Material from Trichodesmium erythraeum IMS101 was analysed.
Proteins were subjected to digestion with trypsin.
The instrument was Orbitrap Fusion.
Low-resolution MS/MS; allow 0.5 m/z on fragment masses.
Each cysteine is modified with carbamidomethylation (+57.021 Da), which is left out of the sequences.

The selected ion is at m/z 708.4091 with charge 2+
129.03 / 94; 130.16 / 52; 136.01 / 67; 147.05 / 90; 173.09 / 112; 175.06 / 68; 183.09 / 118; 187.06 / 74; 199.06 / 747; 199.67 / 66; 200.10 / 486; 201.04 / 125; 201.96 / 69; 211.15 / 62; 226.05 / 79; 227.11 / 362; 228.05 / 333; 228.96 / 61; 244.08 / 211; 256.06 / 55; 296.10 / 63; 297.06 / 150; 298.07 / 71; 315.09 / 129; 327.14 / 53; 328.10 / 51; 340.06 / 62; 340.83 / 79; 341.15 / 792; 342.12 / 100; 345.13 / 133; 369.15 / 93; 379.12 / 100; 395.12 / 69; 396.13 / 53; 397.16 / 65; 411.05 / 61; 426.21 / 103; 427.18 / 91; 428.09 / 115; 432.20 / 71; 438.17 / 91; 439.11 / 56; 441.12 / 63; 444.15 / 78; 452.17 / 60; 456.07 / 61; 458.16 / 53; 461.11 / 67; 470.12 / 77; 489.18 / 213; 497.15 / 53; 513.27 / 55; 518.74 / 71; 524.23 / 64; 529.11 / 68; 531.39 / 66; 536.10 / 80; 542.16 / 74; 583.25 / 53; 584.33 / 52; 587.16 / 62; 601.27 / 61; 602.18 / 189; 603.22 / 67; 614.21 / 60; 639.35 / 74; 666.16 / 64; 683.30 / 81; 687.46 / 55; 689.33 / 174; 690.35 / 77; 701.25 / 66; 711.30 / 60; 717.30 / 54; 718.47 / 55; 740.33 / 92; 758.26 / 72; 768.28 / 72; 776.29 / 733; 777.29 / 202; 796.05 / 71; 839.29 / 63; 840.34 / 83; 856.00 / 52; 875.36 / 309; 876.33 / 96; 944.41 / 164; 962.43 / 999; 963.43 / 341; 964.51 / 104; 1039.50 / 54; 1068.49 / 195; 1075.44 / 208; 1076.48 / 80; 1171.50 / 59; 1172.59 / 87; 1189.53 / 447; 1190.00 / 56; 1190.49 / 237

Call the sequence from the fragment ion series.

The precursor sits at m/z 708.4091 with charge 2+, so the neutral mass is 1414.804 Da.

y ladder (C-terminus first), start = water + proton (19.018):
y1 147.05: +128.03 = K/Q
y2 244.08: +97.03 = P
y3 345.13: +101.05 = T
y4 432.20: +87.07 = S
y5 489.18: +56.98 = G
y6 602.18: +113.00 = L/I
y7 689.33: +87.15 = S
y8 776.29: +86.96 = S
y9 875.36: +99.07 = V
y10 962.43: +87.07 = S
y11 1075.44: +113.01 = L/I
y12 1189.53: +114.09 = N
Remaining mass between the last y ion and MH+: 226.28 = a gap that could be E + P, or L/I + L/I

b series, reading in from the N-terminus, initial value a proton (1.007):
b2 227.11: +226.10 = a gap that could be E + P, or L/I + L/I
b3 341.15: +114.04 = N
b? 1172.59: +831.44 = a stretch that the mass alone does not identify
From the last b ion to the whole peptide (MH+, less water): 225.21 = a gap that could be K/Q + P

That gives [gap 226.10]NLSVSSLGSTP(K/Q); these steps do not settle the rest. Each L may be isoleucine.

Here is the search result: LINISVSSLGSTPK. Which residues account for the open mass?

LI weighs 226.168, for the gap of 226.10.
Calculated mass 1414.803 Da; observed 1414.804 Da.

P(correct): 99%
Fragment annotation: 962.43 is y_10; 341.15 is b_3; 199.06 is a_2; 776.29 is y_8; 1189.53 is y_12; 227.11 is b_2; 963.43 is y_10 isotope; 875.36 is y_9; 489.18 is y_5; 244.08 is y_2; 1075.44 is y_11; 777.29 is y_8 isotope; 602.18 is y_6; 689.33 is y_7; 944.41 is y_10-H2O; 345.13 is y_3; 426.21 is a_4; 876.33 is y_9 isotope; 129.03 is y_1-H2O; 438.17 is y_9²⁺; 147.05 is y_1; 1172.59 is b_12; 1076.48 is y_11 isotope; 226.05 is y_2-H2O; 690.35 is y_7 isotope; 758.26 is y_8-H2O; 432.20 is y_4; 603.22 is y_6 isotope; 524.23 is b_5-NH3; 1171.50 is y_12-H2O; 513.27 is a_5; 327.14 is y_3-H2O